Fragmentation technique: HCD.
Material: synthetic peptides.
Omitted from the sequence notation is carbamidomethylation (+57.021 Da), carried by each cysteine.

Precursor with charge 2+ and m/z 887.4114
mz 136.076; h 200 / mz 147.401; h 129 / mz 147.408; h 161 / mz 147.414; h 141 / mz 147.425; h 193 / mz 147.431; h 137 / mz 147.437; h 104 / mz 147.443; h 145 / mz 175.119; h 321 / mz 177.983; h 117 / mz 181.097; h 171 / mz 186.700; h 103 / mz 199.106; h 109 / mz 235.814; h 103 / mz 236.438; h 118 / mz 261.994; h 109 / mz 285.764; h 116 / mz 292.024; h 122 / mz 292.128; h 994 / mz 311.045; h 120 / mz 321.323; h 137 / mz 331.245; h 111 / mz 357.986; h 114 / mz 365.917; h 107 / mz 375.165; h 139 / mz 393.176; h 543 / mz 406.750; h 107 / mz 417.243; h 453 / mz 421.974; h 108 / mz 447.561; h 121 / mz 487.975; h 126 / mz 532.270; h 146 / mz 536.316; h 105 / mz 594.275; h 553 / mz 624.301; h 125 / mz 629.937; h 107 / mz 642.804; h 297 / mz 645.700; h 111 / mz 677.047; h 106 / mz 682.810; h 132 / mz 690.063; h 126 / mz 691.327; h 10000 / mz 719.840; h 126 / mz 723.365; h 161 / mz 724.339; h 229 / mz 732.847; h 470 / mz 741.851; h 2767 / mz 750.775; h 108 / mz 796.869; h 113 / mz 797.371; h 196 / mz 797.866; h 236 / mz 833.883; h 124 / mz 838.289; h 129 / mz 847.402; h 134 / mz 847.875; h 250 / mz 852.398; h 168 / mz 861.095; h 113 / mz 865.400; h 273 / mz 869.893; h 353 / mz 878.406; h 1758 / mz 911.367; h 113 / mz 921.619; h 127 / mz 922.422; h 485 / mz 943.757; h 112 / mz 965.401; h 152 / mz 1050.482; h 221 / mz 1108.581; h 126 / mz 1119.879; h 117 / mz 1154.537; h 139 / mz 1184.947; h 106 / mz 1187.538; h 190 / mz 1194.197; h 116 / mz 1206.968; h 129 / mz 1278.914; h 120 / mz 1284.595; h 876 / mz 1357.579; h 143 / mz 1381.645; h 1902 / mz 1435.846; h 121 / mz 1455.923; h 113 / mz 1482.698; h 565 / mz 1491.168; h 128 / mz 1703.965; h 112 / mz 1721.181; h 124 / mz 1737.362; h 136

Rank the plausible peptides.
YQTPPHQNFEDLER (confidence 99%)

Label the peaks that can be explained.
{"y(11) 2+": 691.33, "y(12) 2+": 741.85, "y(11)": 1381.65, "p-H2O 2+": 878.41, "b(2)": 292.13, "y(10)": 1284.60, "y(12)": 1482.70, "y(9) 2+": 594.28, "b(3)": 393.18, "y(7)": 922.42, "y(12)-H2O 2+": 732.85, "y(3)": 417.24, "y(1)": 175.12, "y(10) 2+": 642.80, "y(13)-NH3 2+ iso1": 797.87, "b(6)": 724.34, "y(8)": 1050.48, "immonium Y": 136.08, "y(13)-NH3 2+": 797.37, "y(9)": 1187.54, "internal TP-H2O": 181.10, "b(7)": 852.40, "y(4)": 532.27, "b(11)": 1357.58, "b(3)-H2O": 375.17, "y(11)-NH3 2+": 682.81, "y(13)-H2O 2+": 796.87, "internal TP": 199.11}